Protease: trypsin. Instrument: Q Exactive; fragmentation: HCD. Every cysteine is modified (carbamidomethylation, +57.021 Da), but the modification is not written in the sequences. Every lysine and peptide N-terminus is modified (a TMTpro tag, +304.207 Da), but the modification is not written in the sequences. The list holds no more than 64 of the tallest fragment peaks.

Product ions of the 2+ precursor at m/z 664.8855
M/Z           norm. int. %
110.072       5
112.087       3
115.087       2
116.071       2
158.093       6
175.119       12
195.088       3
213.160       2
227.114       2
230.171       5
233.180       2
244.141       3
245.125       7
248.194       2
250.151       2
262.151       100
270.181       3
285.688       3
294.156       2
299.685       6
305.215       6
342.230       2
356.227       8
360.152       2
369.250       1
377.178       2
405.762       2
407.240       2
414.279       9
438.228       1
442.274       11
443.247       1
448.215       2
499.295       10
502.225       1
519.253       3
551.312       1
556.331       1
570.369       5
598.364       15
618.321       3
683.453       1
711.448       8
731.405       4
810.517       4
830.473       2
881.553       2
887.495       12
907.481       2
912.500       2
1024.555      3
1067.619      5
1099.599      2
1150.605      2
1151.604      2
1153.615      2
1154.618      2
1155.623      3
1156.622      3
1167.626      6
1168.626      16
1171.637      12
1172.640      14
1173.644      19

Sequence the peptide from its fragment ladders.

A precursor at m/z 664.8855 with charge 2+ means a neutral mass of 1327.756 Da.

In the y series, reading runs from the C-terminus and begins at water plus a proton (19.018):
y1 175.119: +156.101 = R
y2 262.151: +87.032 = S
y3 377.178: +115.027 = D
y4 448.215: +71.037 = A
y5 519.253: +71.038 = A
y6 618.321: +99.068 = V
y7 731.405: +113.084 = L/I
y8 830.473: +99.068 = V
y9 887.495: +57.022 = G
From the end of the y ladder to the whole peptide (MH+): 441.27 = H with the terminal +304.21

Starting from a proton (1.007), the b series reads from the N-terminus:
b1 442.274: +441.267 = H with the terminal +304.21
b2 499.295: +57.021 = G
b3 598.364: +99.069 = V
b4 711.448: +113.084 = L/I
b5 810.517: +99.069 = V
b6 881.553: +71.036 = A
b(n) 1067.619: +186.066 = perhaps W, or A + D, or E + G (order unknown)
From the last b ion to the whole peptide (MH+ - H2O): 243.13 = perhaps R + S (order unknown)

The peptide comes out as HGVIVAADSR, calculated mass 1327.753 Da. The steps do not tell L from I, so the letters chosen there are not shown by the ladders.

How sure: almost certain
Labelled peaks: imm(H) = 110.072, imm(R-NH3) = 112.087, y1-NH3 = 158.093, y1 = 175.119, internal VI = 213.160, y2-H2O = 244.141, y2-NH3 = 245.125, y2 = 262.151, internal GVI = 270.181, tag ion = 305.215, y3-NH3 = 360.152, internal GVIV = 369.250, y3 = 377.178, b5²⁺ = 405.762, a1 = 414.279, b1 = 442.274, y4 = 448.215, b2 = 499.295, y5-NH3 = 502.225, y5 = 519.253, a3 = 570.369, b3 = 598.364, y6 = 618.321, a4 = 683.453, b4 = 711.448, y7 = 731.405, b5 = 810.517, y8 = 830.473, b6 = 881.553, y9 = 887.495, b8 = 1067.619